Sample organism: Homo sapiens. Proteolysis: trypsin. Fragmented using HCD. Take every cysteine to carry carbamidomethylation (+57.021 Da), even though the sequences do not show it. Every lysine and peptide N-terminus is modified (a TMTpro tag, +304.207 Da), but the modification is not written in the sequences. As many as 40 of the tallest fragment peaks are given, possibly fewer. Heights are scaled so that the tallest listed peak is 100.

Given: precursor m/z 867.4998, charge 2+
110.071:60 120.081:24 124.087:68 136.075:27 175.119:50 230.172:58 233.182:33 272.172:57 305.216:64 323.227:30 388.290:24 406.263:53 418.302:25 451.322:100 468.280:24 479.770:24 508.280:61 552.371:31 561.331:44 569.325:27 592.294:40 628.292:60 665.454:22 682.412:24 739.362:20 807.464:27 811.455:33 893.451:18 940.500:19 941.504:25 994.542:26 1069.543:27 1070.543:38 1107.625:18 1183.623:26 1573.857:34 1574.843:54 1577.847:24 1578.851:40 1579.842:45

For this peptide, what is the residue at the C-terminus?
It is lysine (K).

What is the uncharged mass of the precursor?
1732.985 Da. Working: subtract the proton mass 1.00728 from the m/z, then multiply by 2.

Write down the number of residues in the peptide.
9 amino acid residues.

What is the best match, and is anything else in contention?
{"TYLEEELTK": "near certain"}

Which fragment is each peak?
136.075 = Imm-Y; 305.216 = whole tag; 406.263 = b1; 451.322 = y1; 552.371 = y2; 569.325 = b2; 665.454 = y3; 682.412 = b3; 811.455 = b4; 940.500 = b5; 1069.543 = b6

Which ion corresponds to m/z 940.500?
For m/z 940.500, the assignment is b5: the first 5 residues (TYLEE), charge 1+.

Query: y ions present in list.
y1, y2 and y3.

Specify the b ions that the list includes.
b1, b2, b3, b4, b5 and b6.

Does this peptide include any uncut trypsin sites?
No, none.